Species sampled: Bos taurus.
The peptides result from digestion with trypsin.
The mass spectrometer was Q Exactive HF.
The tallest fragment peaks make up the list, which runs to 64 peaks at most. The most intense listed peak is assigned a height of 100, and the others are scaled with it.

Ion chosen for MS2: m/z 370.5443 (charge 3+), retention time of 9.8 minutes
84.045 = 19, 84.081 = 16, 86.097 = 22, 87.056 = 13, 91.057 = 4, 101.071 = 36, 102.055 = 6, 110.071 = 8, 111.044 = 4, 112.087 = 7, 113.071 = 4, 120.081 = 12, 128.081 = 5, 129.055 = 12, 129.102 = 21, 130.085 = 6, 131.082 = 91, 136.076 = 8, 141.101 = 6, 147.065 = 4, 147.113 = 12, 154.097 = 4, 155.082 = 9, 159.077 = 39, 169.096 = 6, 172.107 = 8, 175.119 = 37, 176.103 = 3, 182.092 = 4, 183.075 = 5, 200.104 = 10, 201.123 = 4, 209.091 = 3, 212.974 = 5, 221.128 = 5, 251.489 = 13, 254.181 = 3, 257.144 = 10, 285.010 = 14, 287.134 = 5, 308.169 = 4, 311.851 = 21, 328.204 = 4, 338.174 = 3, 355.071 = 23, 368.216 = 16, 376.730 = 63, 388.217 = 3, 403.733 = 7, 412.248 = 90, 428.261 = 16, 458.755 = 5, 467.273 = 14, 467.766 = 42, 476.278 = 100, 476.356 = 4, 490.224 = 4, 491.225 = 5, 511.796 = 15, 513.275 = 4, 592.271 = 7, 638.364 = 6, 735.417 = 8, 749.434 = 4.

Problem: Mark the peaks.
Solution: {"175.119": "y1 +R", "428.261": "y4 +PGV", "328.204": "y6++ +AR", "376.730": "y7++ +P", "412.248": "y8++ +A", "476.278": "y9++ +Q", "511.796": "y10++ +A", "159.077": "b2 +SA", "287.134": "b3 +Q", "368.216": "y7-NH3++", "403.733": "y8-NH3++", "467.766": "y9-NH3++", "131.082": "a2", "141.101": "int(AP-CO)", "155.082": "int(PG)", "169.096": "int(AP)", "172.107": "int(AQ-CO)", "200.104": "int(AQ)", "84.045": "imm(Q-NH3)", "101.071": "imm(Q)", "112.087": "imm(R-NH3)"}

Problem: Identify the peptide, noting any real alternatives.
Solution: SAQAPARPGVR (0.99)

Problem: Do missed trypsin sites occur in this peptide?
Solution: Count: 0.

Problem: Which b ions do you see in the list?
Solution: b2 and b3.

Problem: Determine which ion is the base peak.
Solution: m/z 476.278 is assigned as y9++, that is, the last 9 residues (QAPARPGVR), charge 2+.